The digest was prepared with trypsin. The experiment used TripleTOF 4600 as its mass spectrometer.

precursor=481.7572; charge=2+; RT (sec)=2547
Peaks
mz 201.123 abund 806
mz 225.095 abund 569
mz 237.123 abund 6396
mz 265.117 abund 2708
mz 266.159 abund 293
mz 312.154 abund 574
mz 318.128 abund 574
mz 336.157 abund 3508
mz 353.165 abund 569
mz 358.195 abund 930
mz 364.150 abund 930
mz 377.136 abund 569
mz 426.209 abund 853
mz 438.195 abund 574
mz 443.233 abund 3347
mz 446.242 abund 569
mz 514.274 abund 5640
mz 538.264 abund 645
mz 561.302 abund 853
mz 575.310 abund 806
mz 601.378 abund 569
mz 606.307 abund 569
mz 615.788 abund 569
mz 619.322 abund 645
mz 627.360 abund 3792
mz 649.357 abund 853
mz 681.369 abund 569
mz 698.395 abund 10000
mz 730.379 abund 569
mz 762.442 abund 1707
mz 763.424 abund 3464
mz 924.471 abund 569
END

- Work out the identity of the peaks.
  y4 = 443.233, y5 = 514.274, y6 = 627.360, y7 = 698.395, b2 = 265.117, b3 = 336.157, y4-NH3 = 426.209, y7-NH3 = 681.369, a2 = 237.123

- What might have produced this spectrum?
  TYALAGPNR (0.99)

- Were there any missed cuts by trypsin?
  No, none.